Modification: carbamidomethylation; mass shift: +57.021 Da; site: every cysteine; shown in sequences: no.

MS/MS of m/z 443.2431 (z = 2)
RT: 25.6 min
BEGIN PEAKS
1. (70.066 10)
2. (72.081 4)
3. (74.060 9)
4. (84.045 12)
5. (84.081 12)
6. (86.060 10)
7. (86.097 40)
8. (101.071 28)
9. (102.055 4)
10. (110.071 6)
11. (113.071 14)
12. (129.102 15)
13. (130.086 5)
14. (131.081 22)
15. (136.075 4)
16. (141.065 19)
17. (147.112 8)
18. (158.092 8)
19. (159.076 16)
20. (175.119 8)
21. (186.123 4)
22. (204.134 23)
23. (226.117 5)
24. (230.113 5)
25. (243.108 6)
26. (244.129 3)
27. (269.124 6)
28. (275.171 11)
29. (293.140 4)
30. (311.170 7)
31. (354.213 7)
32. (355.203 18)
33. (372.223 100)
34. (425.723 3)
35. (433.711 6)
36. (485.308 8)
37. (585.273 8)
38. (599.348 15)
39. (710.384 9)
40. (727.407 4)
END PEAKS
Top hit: GTQNIPAGK
Chance of being right: 99%
Competing matches: n/a
Modifications: none
Formula: C37H64N12O13
Mass error: +0.1 ppm
Protein's organism: Mus musculus
Observed mass: 884.472 Da
Order not fixed by the main ion series: G1-T2
Assignments:
BEGIN PEAKS
1. (70.066 10) imm. P
2. (72.081 4) ?
3. (74.060 9) imm. T
4. (84.045 12) imm. Q-NH3
5. (84.081 12) imm. K-NH3
6. (86.060 10) ?
7. (86.097 40) imm. L/I
8. (101.071 28) imm. Q
9. (102.055 4) ?
10. (110.071 6) ?
11. (113.071 14) ?
12. (129.102 15) y1-H2O
13. (130.086 5) y1-NH3
14. (131.081 22) a2
15. (136.075 4) ?
16. (141.065 19) b2-H2O
17. (147.112 8) y1
18. (158.092 8) ?
19. (159.076 16) b2
20. (175.119 8) ?
21. (186.123 4) y2-H2O
22. (204.134 23) y2
23. (226.117 5) int PAG
24. (230.113 5) int TQ
25. (243.108 6) int QN
26. (244.129 3) ?
27. (269.124 6) b3-H2O
28. (275.171 11) y3
29. (293.140 4) ?
30. (311.170 7) ?
31. (354.213 7) y4-H2O
32. (355.203 18) ?
33. (372.223 100) y4
34. (425.723 3) ?
35. (433.711 6) ?
36. (485.308 8) y5
37. (585.273 8) ?
38. (599.348 15) y6
39. (710.384 9) y7-NH3
40. (727.407 4) y7
END PEAKS

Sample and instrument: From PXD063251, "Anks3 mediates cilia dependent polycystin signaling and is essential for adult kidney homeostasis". This sample is of Mus musculus origin. The study asks how Anks3 mediates cilia-dependent polycystin signaling in the kidney. Anks3 was immunoprecipitated from primary kidney cell cultures of an inducible Pkd1 conditional mouse line, with (Pkd1 knockout) or without (wild type) in vitro doxycycline induction, three mice each. The Anks3 interactors and phosphorylation changes were compared by label-free proteomics. Conditions of this sample: strain: Pkd1 flox/flox; Pax8rtTA; TetOCre; material: primary kidney cell culture; extract: anti-Anks3 immunoprecipitate, 75 kDa gel band. Proteolysis was carried out with trypsin. Measurements were performed with Q Exactive Plus as the instrument.